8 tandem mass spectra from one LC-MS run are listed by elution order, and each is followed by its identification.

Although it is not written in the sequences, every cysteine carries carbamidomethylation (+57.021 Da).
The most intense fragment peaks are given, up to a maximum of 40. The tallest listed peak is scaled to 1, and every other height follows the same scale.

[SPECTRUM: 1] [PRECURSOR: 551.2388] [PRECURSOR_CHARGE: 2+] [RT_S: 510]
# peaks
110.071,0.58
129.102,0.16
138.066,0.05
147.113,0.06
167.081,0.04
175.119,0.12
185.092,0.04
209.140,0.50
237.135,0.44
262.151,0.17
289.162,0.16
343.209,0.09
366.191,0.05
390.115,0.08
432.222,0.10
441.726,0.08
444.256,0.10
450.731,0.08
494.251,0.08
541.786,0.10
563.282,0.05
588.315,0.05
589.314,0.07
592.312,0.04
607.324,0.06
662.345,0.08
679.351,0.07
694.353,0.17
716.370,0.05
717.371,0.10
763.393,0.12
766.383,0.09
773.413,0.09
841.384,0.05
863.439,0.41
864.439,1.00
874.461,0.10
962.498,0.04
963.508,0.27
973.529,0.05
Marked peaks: y1 175.119 | y3 343.209 | y4 444.256 | y5 607.324 | y6 694.353 | y7 841.384 | y5-18 589.314 | b3-18 390.115
Peptide candidates:
  EMM[Oxidation]SYTPAR (prob. 0.90)
Modified residues: oxidation on M3; Chemical formula: C45H72N12O16S2; Theoretical neutral mass: 1100.4631 Da; Bond coverage: 6 of 8

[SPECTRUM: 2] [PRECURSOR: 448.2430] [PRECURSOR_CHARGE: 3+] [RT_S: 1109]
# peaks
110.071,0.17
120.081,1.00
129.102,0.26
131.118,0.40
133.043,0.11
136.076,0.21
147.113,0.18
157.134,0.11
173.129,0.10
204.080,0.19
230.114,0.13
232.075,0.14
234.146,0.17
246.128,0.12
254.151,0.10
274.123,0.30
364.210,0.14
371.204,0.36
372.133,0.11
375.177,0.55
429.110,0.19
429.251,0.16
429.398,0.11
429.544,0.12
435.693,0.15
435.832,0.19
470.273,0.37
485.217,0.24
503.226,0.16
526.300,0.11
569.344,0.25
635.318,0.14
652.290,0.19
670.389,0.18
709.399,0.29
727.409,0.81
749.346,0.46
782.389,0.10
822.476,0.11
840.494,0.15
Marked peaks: y1 147.113 | y2 234.146 | y3 371.204 | y4 470.273 | y5 569.344 | y6 670.389 | y7 727.409 | y7^2 364.210 | y8 840.494 | b2 274.123 | b5 503.226 | y1-18 129.102 | y7-18 709.399 | y8-18 822.476 | y11-18^2 526.300 | b5-18 485.217 | a2 246.128 | int(CA-28) 204.080 | int(AGT) 230.114 | int(CA) 232.075 | imm(H) 110.071 | imm(C(cam)) 133.043
Peptide candidates:
  LCAGTIGTVVHSK (prob. 0.99)
Modified residues: only the fixed ones; Chemical formula: C57H99N17O18S; Theoretical neutral mass: 1341.7075 Da; Bond coverage: 9 of 12

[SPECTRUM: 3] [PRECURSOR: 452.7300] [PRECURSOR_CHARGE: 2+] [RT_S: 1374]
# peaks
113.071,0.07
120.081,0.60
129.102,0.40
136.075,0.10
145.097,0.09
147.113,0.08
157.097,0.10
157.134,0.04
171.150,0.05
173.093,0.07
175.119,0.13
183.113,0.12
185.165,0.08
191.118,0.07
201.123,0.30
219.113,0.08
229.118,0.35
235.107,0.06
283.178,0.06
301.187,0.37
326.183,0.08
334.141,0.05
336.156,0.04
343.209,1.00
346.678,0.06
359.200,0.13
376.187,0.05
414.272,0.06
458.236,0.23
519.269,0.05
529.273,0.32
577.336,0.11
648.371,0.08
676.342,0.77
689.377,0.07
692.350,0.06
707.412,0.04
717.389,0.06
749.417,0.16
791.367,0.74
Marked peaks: y1 175.119 | y3 343.209 | y4 458.236 | y5 529.273 | y6 676.342 | y7 791.367 | b2 229.118 | b3 376.187 | y3-17 326.183 | a2 201.123 | int(FA-28) 191.118 | int(FA) 219.113 | int(DFA) 334.141 | imm(F) 120.081
Peptide candidates:
  IDFADPAR (prob. 0.99)
Modified residues: none; Chemical formula: C40H61N11O13; Theoretical neutral mass: 903.4450 Da; Bond coverage: 6 of 7
Apparently also in the isolation window: GVTAYLPGK (2+, m/z 453.26): y1 147.113 | b2 157.097 | y3 301.187 | y4 414.272 | y5 577.336 | y6 648.371 | y7 749.417

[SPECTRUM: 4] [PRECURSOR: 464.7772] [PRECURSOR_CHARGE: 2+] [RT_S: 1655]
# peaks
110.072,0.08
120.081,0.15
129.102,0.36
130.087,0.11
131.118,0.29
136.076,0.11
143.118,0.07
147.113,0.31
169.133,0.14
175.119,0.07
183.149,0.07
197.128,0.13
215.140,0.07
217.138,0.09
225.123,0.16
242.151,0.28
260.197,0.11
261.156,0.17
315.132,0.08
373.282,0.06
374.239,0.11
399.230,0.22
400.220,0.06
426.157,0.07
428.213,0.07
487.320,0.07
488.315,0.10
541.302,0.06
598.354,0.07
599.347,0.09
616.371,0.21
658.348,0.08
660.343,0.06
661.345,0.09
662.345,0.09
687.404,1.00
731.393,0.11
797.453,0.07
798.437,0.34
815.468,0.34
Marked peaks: y1 147.113 | y2 260.197 | y3 373.282 | y4 488.315 | y5 616.371 | y6 687.404 | y7 815.468 | b2 242.151 | y1-18 129.102 | y1-17 130.087 | y5-18 598.354 | y5-17 599.347 | y7-18 797.453 | y7-17 798.437 | y7-18^2 399.230 | b2-17 225.123 | int(AQD) 315.132 | int(AQDL) 428.213
Peptide candidates:
  IQAQDLLK (prob. 0.99)
Modified residues: none; Chemical formula: C41H73N11O13; Theoretical neutral mass: 927.5389 Da; Bond coverage: 7 of 7

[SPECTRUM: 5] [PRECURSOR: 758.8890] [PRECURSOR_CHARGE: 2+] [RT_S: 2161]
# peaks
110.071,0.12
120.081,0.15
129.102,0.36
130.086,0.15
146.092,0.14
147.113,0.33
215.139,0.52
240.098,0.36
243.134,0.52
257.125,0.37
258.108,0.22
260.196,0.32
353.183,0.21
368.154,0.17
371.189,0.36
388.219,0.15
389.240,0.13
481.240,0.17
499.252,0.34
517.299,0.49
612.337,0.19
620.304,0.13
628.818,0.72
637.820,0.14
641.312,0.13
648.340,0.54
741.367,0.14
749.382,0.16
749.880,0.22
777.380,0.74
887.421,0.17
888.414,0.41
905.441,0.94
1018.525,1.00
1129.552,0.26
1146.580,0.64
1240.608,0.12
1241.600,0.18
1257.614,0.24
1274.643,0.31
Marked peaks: y1 147.113 | y2 260.196 | y3 389.240 | y5 517.299 | y6 648.340 | y7 777.380 | y8 905.441 | y9 1018.525 | y10 1146.580 | y11 1274.643 | y11^2 637.820 | b2 243.134 | b3 371.189 | b4 499.252 | b5 612.337 | y1-18 129.102 | y1-17 130.086 | y8-18 887.421 | y8-17 888.414 | y10-17 1129.552 | y11-17 1257.614 | y11-18^2 628.818 | b3-18 353.183 | b4-18 481.240 | a2 215.139 | parent-18^2 749.880 | int(EQ-18) 240.098 | int(QQ) 257.125 | int(EQ) 258.108
Peptide candidates:
  LEQQLQEMGAELK (prob. 0.99)
Modified residues: none; Chemical formula: C64H109N17O23S; Theoretical neutral mass: 1515.7603 Da; Bond coverage: 10 of 12

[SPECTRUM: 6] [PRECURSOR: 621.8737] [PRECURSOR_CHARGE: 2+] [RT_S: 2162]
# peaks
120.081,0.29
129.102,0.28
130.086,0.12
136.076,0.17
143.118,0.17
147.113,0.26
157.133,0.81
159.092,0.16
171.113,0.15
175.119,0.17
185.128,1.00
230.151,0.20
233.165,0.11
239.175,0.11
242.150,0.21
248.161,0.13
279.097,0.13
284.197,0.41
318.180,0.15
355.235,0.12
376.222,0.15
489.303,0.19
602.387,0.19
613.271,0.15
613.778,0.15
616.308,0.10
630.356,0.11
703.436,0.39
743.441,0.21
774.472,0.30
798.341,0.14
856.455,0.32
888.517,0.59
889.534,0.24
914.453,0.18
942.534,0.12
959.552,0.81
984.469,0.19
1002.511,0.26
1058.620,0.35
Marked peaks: y1 147.113 | y2 248.161 | y3 376.222 | y4 489.303 | y5 602.387 | y6 703.436 | y7 774.472 | y8 888.517 | y9 959.552 | y10 1058.620 | b2 185.128 | b3 284.197 | b4 355.235 | y1-18 129.102 | y1-17 130.086 | y2-18 230.151 | y9-17 942.534 | a2 157.133 | int(VA-28) 143.118 | int(VA) 171.113 | int(LQ) 242.150
Peptide candidates:
  ALVANATLLQTK (prob. 0.99)
Modified residues: none; Chemical formula: C55H99N15O17; Theoretical neutral mass: 1241.7343 Da; Bond coverage: 10 of 11

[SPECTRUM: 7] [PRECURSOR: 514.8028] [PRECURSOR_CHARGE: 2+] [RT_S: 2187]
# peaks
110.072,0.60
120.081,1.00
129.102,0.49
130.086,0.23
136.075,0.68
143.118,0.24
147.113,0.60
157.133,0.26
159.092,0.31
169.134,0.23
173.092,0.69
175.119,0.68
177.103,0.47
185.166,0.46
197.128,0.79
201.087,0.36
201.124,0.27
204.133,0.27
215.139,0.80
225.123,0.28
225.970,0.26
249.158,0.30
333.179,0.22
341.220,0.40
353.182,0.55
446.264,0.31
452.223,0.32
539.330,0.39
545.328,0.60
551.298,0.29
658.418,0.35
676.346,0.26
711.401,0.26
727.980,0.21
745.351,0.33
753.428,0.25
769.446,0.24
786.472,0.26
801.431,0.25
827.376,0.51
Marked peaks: y1 147.113 | y2 204.133 | y3 333.179 | y4 446.264 | y5 545.328 | y6 658.418 | y7 786.472 | y1-18 129.102 | y1-17 130.086 | y7-17 769.446 | b2-18 225.123 | b3-18 353.182 | a2 215.139 | int(QLV) 341.220
Peptide candidates:
  EIQLVLEGK (prob. 0.99)
Modified residues: none; Chemical formula: C46H81N11O15; Theoretical neutral mass: 1027.5914 Da; Bond coverage: 7 of 8

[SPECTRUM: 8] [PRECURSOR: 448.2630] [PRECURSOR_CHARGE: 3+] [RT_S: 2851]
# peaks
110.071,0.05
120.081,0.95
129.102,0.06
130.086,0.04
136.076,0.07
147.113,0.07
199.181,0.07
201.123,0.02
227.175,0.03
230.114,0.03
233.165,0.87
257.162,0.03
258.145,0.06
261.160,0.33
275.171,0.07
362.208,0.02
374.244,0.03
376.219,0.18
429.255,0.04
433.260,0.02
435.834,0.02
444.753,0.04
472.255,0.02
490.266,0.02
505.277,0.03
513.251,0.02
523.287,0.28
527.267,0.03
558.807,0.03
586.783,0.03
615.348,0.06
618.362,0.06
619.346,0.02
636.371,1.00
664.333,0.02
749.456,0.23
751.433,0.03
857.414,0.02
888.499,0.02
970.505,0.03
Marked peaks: y1 147.113 | y6 751.433 | y6^2 376.219 | y7 888.499 | y7^2 444.753 | y9^2 558.807 | y10^2 615.348 | b2 227.175 | b8 970.505 | y1-18 129.102 | y1-17 130.086 | a2 199.181 | imm(H) 110.071 | imm(Y) 136.076
Peptide candidates:
  IIDLHTYNLLK (prob. 0.90)
Modified residues: none; Chemical formula: C63H103N15O17; Theoretical neutral mass: 1341.7656 Da; Bond coverage: 6 of 10

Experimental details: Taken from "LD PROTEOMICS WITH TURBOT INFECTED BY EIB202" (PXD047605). Organism(s): Scophthalmus maximus. Conditions of this sample: material: liver lipid droplets; time: 48 hours post-injection; treatment: PBS injection (control). Enzyme used for proteolysis: trypsin. Fragment spectra were generated by HCD and measured on Q Exactive HF.